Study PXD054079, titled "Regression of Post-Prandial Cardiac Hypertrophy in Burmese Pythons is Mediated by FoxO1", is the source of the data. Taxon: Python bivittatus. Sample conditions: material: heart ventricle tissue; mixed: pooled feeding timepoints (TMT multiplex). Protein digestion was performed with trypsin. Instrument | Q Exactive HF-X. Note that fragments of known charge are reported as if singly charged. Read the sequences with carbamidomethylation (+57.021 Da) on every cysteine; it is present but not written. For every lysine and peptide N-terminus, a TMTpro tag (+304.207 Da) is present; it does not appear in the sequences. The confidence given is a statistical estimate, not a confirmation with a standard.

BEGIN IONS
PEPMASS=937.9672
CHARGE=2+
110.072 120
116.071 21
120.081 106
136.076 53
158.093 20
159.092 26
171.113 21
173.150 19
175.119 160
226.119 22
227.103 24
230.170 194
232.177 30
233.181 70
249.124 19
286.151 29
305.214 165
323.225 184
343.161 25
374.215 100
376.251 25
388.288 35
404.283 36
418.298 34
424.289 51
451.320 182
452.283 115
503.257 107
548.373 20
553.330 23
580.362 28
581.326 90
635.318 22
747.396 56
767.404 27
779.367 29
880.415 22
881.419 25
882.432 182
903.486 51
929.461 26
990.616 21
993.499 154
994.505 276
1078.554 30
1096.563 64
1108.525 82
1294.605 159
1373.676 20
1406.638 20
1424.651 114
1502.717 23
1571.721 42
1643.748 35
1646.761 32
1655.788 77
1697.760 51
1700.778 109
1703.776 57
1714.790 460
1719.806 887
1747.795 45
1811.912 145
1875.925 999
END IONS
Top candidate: FEWDLTFEEAQR
Confidence: firm, 99%
Other possibilities: -
Error: +1.5 ppm; Share of listed intensity explained: 27%; Bond coverage: 9 of 11; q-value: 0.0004; Organism: Python bivittatus; Stretches of unproven order: F7-E8, A10-Q11
Explained peaks: 120.081 is immonium F, 158.093 is y1-NH3, 159.092 is immonium W, 175.119 is y1, 286.151 is y2-NH3, 305.214 is cleaved tag, 374.215 is y3, 424.289 is a1, 452.283 is b1, 503.257 is y4, 553.330 is a2, 581.326 is b2, 767.404 is b3, 779.367 is y6, 880.415 is y7, 882.432 is b4, 929.461 is prec-NH3²⁺, 993.499 is y8, 1078.554 is b6-H2O, 1096.563 is b6, 1108.525 is y9, 1294.605 is y10